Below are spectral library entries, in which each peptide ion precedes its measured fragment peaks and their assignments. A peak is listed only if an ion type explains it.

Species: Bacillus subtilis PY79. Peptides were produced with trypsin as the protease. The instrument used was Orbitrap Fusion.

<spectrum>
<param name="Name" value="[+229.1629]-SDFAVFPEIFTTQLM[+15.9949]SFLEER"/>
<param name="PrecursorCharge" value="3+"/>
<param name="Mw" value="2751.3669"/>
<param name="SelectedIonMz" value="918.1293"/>
<mass>120.081 175.119 199.108 227.103 230.114 230.171 233.165 245.130 249.124 261.160 304.162 340.188 374.172 432.230 433.205 546.290 551.303 579.300 622.342 650.337 693.359 721.410 749.406 780.392 863.429 868.479 896.474 927.425 976.513 1040.513 1087.552 1104.570 1122.570 1205.623 1235.652 1306.673 1453.737</mass>
<RelativeIntensity>24 7 8 25 3 7 2 2 2 2 10 6 6 14 5 5 2 16 7 69 5 10 100 14 17 12 77 6 19 4 4 11 35 12 6 13 5</RelativeIntensity>
<ann>"immonium F" "y1+" "internal PE-CO" "internal PE" "internal TQ" "whole tag" "internal IF-CO" "internal FP" "internal FT" "internal IF" "y2+" "internal PEI" "internal FPE" "b2+" "y3+" "y4+" "a3+" "b3+" "a4+" "b4+" "y5+" "a5+" "b5+" "y6+" "y7-CH4SO+" "a6+" "b6+" "y7+" "y8-CH4SO+" "y8+" "y18++" "b8-H2O+" "b8+" "y10-CH4SO+" "b9+" "y11-CH4SO+" "y12-CH4SO+"</ann>
</spectrum>
P(correct): 99%

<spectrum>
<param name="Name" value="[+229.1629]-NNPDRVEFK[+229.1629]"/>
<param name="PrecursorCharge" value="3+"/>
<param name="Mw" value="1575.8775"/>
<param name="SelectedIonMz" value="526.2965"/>
<mass>230.171 344.214 358.266 376.277 430.261 458.257 523.346 634.378 652.389 670.338 751.456 809.413 826.439 907.559 908.478 1026.557 1037.524 1054.551 1119.637 1233.682 1576.879</mass>
<RelativeIntensity>24 4 5 15 2 10 8 2 8 10 6 5 5 17 2 3 2 5 4 3 100</RelativeIntensity>
<ann>"whole tag" "b1+" "y1-H2O+" "y1+" "a2+" "b2+" "y2+" "y3-H2O+" "y3+" "b4+" "y4+" "b5-NH3+" "b5+" "y5+" "b6-NH3+" "a7+" "b7-NH3+" "b7+" "y7+" "y8+" "parent+"</ann>
</spectrum>
P(correct): 90%

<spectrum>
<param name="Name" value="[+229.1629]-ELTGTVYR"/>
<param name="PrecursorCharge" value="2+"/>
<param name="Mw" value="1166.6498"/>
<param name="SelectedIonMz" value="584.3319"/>
<mass>136.076 158.093 175.119 230.171 321.156 331.219 359.214 472.297 573.347 595.322 630.368 696.370 703.422 713.404 731.416 802.489 809.455 812.473 830.483 993.548 1167.659</mass>
<RelativeIntensity>14 4 17 55 7 5 10 6 8 3 10 5 8 11 25 5 15 4 10 5 100</RelativeIntensity>
<ann>"immonium Y" "y1-NH3+" "y1+" "whole tag" "y2-NH3+" "a1+" "b1+" "b2+" "b3+" "y5+" "b4+" "y6+" "a5+" "b5-H2O+" "b5+" "a6+" "y7+" "b6-H2O+" "b6+" "b7+" "parent+"</ann>
</spectrum>
P(correct): 99%

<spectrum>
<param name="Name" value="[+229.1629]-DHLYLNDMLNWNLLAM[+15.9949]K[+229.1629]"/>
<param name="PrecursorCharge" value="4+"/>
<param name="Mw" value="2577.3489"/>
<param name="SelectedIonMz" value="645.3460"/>
<mass>110.072 136.076 159.092 230.171 376.277 459.314 482.258 523.313 530.352 594.351 595.344 643.437 707.436 758.407 1100.566 1231.598 1344.697 1458.725</mass>
<RelativeIntensity>7 7 19 24 29 13 14 8 20 13 17 8 6 18 100 22 10 14</RelativeIntensity>
<ann>"immonium H" "immonium Y" "immonium W" "whole tag" "y1+" "y2-CH4SO+" "b2+" "y2+" "y3-CH4SO+" "y3+" "b3+" "y4-CH4SO+" "y4+" "b4+" "b7+" "b8+" "b9+" "b10+"</ann>
</spectrum>
P(correct): 99%

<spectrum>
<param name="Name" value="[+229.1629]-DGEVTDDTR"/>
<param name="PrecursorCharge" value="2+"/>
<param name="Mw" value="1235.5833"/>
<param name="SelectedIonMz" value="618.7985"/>
<mass>175.119 230.170 259.141 276.167 503.269 531.262 630.332 846.406 892.407 961.434</mass>
<RelativeIntensity>11 24 10 100 10 33 16 19 17 79</RelativeIntensity>
<ann>"y1+" "whole tag" "y2-NH3+" "y2+" "a3+" "b3+" "b4+" "b6+" "y8+" "b7+"</ann>
</spectrum>
P(correct): 99%

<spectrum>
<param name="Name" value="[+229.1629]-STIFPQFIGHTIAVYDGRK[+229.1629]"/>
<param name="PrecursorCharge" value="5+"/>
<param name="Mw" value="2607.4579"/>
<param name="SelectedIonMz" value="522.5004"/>
<mass>110.072 120.081 167.093 195.088 226.120 230.171 296.137 317.204 373.189 376.277 390.257 400.241 418.252 503.341 513.329 531.336 589.401 650.410 678.405 850.465 867.491 966.560 1037.597 1150.681 1233.711 1251.726 1370.779 1388.791 1427.802 1445.812 1540.886 1558.894 1705.963 1816.004</mass>
<RelativeIntensity>26 99 9 12 32 37 8 13 15 20 14 10 79 34 10 100 84 9 38 14 9 19 67 52 9 81 21 23 28 67 8 28 24 11</RelativeIntensity>
<ann>"immonium H" "immonium F" "internal GH-CO" "internal GH" "internal PQ" "whole tag" "internal GHT" "b1+" "internal FPQ" "y1+" "a2+" "b2-H2O+" "b2+" "a3+" "b3-H2O+" "b3+" "y3+" "a4+" "b4+" "y5-NH3+" "y5+" "y6+" "y7+" "y8+" "y9-H2O+" "y9+" "y10-H2O+" "y10+" "y11-H2O+" "y11+" "y12-H2O+" "y12+" "y13+" "y14-H2O+"</ann>
</spectrum>
P(correct): 99%